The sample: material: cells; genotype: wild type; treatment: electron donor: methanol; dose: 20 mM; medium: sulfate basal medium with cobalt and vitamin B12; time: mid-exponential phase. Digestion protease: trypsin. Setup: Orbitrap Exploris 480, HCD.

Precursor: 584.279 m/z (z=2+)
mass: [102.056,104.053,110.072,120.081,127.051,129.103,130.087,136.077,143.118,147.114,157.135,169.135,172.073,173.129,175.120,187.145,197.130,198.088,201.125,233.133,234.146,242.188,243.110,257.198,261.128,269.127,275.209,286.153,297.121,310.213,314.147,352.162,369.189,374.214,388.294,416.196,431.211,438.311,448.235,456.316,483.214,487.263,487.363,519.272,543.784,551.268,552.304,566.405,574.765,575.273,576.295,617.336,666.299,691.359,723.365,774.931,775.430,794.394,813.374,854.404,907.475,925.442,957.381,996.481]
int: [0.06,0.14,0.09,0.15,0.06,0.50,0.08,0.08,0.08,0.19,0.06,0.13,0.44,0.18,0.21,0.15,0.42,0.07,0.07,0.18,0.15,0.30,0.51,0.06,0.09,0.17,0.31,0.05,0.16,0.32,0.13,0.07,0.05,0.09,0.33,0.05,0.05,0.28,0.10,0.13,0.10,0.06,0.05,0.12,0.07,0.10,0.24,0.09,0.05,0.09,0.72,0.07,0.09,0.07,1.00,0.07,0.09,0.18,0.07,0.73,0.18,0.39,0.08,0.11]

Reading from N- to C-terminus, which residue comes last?
It is arginine (R).

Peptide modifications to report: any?
No reportable modification.

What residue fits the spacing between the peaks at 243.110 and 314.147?
Difference 71.037, in line with alanine (A) (residue mass 71.037).

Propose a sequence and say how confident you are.
GNAAMFGAAAMR (99%)

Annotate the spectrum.
175.12 -> y_1 | 448.24 -> y_4 | 519.27 -> y_5 | 576.30 -> y_6 | 723.37 -> y_7 | 854.40 -> y_8 | 925.44 -> y_9 | 996.48 -> y_10 | 172.07 -> b_2 | 243.11 -> b_3 | 314.15 -> b_4 | 431.21 -> y_4-NH3 | 297.12 -> b_4-NH3 | 286.15 -> a_4 | 575.27 -> prec-H2O^2 | 104.05 -> imm(M) | 120.08 -> imm(F)

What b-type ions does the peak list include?
b2, b3 and b4.

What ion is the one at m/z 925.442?
m/z 925.442 is y_9: the last 9 residues (AMFGAAAMR), charge 1+.

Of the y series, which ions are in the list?
y1, y4, y5, y6, y7, y8, y9 and y10.